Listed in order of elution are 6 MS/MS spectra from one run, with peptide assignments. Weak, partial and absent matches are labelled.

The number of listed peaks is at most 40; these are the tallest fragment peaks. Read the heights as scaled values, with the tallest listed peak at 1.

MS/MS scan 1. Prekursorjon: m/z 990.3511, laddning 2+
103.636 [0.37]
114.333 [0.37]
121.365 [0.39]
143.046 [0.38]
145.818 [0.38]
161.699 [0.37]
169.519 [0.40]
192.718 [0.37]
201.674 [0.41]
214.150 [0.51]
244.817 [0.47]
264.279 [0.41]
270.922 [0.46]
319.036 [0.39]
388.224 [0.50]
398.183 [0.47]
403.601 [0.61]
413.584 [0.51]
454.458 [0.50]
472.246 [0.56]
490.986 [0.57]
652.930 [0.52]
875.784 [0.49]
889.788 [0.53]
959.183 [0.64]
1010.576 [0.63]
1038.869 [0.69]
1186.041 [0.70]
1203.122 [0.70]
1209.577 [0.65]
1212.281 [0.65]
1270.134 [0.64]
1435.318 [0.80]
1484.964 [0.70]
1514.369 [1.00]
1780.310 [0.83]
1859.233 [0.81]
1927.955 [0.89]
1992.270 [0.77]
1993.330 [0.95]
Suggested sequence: no reliable match

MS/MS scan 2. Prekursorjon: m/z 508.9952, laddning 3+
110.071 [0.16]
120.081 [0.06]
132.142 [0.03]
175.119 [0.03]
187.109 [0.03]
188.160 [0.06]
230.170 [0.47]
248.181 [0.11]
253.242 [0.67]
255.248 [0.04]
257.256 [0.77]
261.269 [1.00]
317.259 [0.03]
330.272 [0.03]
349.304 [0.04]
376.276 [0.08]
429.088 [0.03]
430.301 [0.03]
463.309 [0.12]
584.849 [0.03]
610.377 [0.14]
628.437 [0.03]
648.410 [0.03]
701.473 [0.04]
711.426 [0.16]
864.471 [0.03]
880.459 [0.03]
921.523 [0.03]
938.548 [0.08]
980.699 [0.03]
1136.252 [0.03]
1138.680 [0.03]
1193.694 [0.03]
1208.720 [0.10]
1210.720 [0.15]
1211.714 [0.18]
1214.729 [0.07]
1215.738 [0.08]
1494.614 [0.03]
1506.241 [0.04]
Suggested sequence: [+229.1629]-K[+229.1629]NLTFSK[+229.1629] [probable]
Mass error: -0.4 ppm
Cleavages seen: 6 of 6
Fragment ions: immonium F 120.081, tag ion 230.170, y1 376.276, y2 463.309, y3 610.377, b2 701.473, y4 711.426, y6-NH3 921.523, y6 938.548

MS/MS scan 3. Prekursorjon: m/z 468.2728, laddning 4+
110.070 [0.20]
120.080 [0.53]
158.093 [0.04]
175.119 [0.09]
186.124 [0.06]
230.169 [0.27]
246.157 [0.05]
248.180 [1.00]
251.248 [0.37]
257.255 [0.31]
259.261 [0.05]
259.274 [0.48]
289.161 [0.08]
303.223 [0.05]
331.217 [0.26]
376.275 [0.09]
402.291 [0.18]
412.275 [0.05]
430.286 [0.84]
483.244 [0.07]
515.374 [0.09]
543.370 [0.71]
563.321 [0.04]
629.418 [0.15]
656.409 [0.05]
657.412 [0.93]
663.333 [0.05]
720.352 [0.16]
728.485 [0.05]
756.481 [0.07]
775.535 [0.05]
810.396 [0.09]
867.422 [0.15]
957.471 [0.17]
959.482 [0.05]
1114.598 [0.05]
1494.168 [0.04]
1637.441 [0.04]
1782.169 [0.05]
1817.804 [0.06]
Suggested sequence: not identified

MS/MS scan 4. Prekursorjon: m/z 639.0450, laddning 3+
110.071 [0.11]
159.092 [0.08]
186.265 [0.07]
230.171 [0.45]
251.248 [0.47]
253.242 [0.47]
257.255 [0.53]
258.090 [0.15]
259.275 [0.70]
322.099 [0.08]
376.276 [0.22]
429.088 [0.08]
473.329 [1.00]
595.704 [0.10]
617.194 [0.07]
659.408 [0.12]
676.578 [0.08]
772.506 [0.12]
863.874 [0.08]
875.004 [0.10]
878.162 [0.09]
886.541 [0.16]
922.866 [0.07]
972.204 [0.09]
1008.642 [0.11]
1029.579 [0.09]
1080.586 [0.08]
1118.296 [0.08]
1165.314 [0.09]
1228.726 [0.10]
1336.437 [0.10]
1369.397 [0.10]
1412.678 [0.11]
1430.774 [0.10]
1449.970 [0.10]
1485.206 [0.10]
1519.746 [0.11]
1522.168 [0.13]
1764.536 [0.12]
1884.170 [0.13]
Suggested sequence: [+229.1629]-K[+229.1629]QGNPC[+57.0215]IWPK[+229.1629] [probable]
Mass error: +0.7 ppm
Cleavages seen: 5 of 9
Taxon: Mytilus galloprovincialis
Fragment ions: immonium W 159.092, tag ion 230.171, y1 376.276, y2 473.329, y3 659.408, b3 772.506, y6 1029.579

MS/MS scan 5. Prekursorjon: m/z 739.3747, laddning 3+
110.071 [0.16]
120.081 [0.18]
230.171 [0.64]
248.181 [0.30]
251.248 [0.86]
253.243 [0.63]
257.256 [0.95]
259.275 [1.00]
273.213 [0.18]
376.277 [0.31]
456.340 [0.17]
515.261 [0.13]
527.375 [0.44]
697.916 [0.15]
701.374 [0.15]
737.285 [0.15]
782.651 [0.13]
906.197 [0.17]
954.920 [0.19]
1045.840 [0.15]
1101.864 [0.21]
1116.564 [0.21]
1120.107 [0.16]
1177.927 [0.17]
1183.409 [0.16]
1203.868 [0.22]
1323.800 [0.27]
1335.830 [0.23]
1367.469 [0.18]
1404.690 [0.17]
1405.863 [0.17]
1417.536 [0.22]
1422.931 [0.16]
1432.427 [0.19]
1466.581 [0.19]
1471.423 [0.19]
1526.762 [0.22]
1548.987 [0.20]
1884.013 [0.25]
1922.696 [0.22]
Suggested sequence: no peptide assigned

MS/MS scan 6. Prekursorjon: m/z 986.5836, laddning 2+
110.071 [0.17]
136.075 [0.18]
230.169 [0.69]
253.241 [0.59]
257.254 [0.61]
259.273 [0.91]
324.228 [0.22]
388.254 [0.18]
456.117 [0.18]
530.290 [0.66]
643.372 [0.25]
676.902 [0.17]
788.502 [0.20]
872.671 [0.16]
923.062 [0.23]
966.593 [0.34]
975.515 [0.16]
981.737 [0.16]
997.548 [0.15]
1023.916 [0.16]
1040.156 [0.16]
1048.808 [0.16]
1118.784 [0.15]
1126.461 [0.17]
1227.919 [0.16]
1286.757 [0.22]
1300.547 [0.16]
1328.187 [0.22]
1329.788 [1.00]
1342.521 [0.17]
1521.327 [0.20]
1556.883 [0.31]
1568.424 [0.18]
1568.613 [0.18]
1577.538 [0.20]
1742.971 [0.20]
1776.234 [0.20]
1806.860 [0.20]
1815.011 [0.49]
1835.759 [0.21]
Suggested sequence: [+229.1629]-WNLPLLLLGGGGYTIR [possible]
Fragment ions: immonium Y 136.075, tag ion 230.169, internal LPL 324.228, a1 388.254, b2 530.290, b3 643.372, b6 966.593, y13 1329.788

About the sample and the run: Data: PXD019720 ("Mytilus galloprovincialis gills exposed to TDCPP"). The biological source of the sample is Mytilus galloprovincialis. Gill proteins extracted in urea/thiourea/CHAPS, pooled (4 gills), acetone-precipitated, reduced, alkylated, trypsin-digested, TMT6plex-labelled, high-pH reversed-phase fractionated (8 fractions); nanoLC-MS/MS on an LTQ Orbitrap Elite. Sample details: run type: fraction series; material: gills; mixed conditions: control, solvent control (acetone) and TDCPP 10 µg/L at 7 and 28 days; extract: high pH reversed-phase peptide fraction; fraction: fraction 8. The proteins had been digested by trypsin. The experiment used LTQ Orbitrap Elite as its mass spectrometer.